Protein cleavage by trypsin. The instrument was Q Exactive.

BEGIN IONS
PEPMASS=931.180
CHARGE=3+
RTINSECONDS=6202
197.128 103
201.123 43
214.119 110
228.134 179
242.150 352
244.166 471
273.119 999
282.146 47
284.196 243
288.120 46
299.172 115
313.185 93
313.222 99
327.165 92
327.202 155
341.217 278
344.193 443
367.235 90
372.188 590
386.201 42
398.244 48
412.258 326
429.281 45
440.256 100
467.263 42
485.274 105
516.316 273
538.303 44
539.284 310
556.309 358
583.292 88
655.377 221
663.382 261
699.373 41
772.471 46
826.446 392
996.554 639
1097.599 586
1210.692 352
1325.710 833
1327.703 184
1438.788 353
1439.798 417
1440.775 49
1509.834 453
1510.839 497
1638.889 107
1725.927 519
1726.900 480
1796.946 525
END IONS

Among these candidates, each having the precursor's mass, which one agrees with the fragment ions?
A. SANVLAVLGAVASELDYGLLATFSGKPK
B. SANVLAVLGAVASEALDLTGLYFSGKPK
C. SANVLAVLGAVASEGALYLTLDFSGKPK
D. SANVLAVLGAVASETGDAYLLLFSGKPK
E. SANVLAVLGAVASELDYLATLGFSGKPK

B. How many b and y ions does each candidate match? 15 for A, 18 for B, 14 for C, 15 for D and 15 for E.

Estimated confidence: almost certain, 99%
Labelled peaks:
214.12  internal NV
228.13  internal GAV
242.15  internal LGA
244.17  y2+
273.12  b3+
284.20  internal VLA
288.12  internal ASE
299.17  internal GAVA
327.20  internal NVL
341.22  internal AVLG
344.19  a4+
372.19  b4+
412.26  y4-NH3+
429.28  y4+
467.26  b5-H2O+
485.27  b5+
516.32  y5+
538.30  b6-H2O+
539.28  b6-NH3+
556.31  b6+
655.38  b7+
663.38  y6+
826.45  y7+
996.55  y9+
1097.60  y10+
1210.69  y11+
1325.71  y12+
1438.79  y13+
1439.80  y13+ isotope
1509.83  y14+
1510.84  y14+ isotope
1638.89  y15+
1796.95  y17+